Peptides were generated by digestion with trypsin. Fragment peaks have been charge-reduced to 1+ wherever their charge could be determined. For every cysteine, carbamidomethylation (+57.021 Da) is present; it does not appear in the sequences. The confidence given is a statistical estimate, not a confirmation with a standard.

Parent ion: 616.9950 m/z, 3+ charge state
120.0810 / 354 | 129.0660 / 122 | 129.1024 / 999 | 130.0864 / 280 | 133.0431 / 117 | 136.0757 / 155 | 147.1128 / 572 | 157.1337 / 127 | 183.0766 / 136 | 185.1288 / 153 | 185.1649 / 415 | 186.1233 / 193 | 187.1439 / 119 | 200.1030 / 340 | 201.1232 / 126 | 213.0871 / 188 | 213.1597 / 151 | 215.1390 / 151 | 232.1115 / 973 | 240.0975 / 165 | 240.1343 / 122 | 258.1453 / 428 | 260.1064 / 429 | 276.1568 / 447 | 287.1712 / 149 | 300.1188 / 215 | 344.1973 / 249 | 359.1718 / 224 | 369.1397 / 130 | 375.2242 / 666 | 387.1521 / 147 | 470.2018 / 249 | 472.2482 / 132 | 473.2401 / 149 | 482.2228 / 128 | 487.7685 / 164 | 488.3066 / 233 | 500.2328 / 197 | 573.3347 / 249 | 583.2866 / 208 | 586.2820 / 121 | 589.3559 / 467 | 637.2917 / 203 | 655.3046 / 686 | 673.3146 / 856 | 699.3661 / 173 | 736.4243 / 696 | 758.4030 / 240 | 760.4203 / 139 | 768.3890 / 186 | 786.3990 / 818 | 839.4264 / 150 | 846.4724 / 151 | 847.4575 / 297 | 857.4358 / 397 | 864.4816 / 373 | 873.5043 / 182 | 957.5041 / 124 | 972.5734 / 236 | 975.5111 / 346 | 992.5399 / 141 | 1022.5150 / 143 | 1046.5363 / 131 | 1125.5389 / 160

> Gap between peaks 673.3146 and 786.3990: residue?
The peaks are 113.0844 apart, matching leucine or isoleucine (L/I) with residue mass 113.0841.

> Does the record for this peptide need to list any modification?
No, none.

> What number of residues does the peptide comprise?
17 residues long.

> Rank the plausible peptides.
TGKPDSSLAQQFTIVEK
Confidence: high, 99%
Other candidates: none in contention

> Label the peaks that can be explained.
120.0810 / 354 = immonium F | 129.0660 / 122 = none | 129.1024 / 999 = y1-18 | 130.0864 / 280 = y1-17 | 133.0431 / 117 = none | 136.0757 / 155 = none | 147.1128 / 572 = y1 | 157.1337 / 127 = int. LA-28 | 183.0766 / 136 = none | 185.1288 / 153 = int. LA | 185.1649 / 415 = int. IV-28 | 186.1233 / 193 = int. GK | 187.1439 / 119 = int. TI-28 | 200.1030 / 340 = int. AQ | 201.1232 / 126 = int. SL | 213.0871 / 188 = int. PD | 213.1597 / 151 = int. IV | 215.1390 / 151 = int. TI | 232.1115 / 973 = none | 240.0975 / 165 = none | 240.1343 / 122 = none | 258.1453 / 428 = y2-18 | 260.1064 / 429 = none | 276.1568 / 447 = y2 | 287.1712 / 149 = b3 | 300.1188 / 215 = int. PDS | 344.1973 / 249 = none | 359.1718 / 224 = none | 369.1397 / 130 = none | 375.2242 / 666 = y3 | 387.1521 / 147 = int. PDSS | 470.2018 / 249 = none | 472.2482 / 132 = none | 473.2401 / 149 = none | 482.2228 / 128 = b5-17 | 487.7685 / 164 = y8-18^2 | 488.3066 / 233 = y4 | 500.2328 / 197 = int. PDSSL | 573.3347 / 249 = none | 583.2866 / 208 = none | 586.2820 / 121 = b6 | 589.3559 / 467 = y5 | 637.2917 / 203 = none | 655.3046 / 686 = b7-18 | 673.3146 / 856 = b7 | 699.3661 / 173 = none | 736.4243 / 696 = y6 | 758.4030 / 240 = a8 | 760.4203 / 139 = none | 768.3890 / 186 = b8-18 | 786.3990 / 818 = b8 | 839.4264 / 150 = b9-18 | 846.4724 / 151 = y7-18 | 847.4575 / 297 = y7-17 | 857.4358 / 397 = b9 | 864.4816 / 373 = y7 | 873.5043 / 182 = none | 957.5041 / 124 = none | 972.5734 / 236 = none | 975.5111 / 346 = y8-17 | 992.5399 / 141 = y8 | 1022.5150 / 143 = none | 1046.5363 / 131 = none | 1125.5389 / 160 = none